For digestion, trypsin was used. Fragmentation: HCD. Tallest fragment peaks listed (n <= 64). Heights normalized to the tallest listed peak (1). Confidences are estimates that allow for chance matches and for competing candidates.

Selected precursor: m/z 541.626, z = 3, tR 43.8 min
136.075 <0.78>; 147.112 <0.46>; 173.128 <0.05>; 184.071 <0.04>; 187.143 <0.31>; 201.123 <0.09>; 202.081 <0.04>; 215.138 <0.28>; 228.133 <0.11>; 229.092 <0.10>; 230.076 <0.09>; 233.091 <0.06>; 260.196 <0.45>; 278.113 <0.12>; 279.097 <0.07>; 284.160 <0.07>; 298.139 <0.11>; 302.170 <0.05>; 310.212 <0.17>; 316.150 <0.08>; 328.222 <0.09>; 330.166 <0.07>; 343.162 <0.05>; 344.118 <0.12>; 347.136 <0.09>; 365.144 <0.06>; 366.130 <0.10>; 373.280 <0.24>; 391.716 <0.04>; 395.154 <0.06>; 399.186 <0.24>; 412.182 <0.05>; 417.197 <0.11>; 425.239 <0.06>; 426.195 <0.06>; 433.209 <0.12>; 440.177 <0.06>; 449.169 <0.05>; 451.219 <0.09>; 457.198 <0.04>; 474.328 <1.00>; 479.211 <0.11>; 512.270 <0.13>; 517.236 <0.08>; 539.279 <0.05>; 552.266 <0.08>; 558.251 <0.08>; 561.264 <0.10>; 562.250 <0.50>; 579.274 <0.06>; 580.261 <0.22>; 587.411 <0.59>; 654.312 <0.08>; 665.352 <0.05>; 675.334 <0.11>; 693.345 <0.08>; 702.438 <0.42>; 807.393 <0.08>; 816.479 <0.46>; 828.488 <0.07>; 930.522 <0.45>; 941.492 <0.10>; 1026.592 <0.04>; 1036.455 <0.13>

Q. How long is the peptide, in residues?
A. It has 14 residues.

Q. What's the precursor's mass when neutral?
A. 1621.856 Da [(m/z − 1.00728) × 3].

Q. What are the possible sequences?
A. YN[+0.9840]SLTINNDITLLK, 90%

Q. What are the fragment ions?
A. {"136.075": "imm(Y)", "147.112": "y1+", "173.128": "internal-SL-CO", "187.143": "y3++", "201.123": "internal-SL", "202.081": "internal-ND-CO", "215.138": "internal-LT", "228.133": "internal-IN", "229.092": "internal-NN", "230.076": "internal-ND", "260.196": "y2+", "279.097": "b2+", "284.160": "internal-SLT-H2O", "298.139": "internal-N[+0.9840]SL-H2O", "302.170": "internal-SLT", "310.212": "internal-LTI-H2O", "316.150": "internal-N[+0.9840]SL", "328.222": "internal-LTI", "330.166": "internal-DIT", "343.162": "internal-NDI", "344.118": "internal-NND", "366.130": "b3+", "373.280": "y3+", "417.197": "internal-N[+0.9840]SLT", "451.219": "a4+", "474.328": "y4+", "479.211": "b4+", "552.266": "a5+", "562.250": "b5-H2O+", "580.261": "b5+", "587.411": "y5+", "665.352": "a6+", "675.334": "b6-H2O+", "693.345": "b6+", "702.438": "y6+", "807.393": "b7+", "816.479": "y7+", "930.522": "y8+", "1026.592": "y9-NH3+", "1036.455": "b9+"}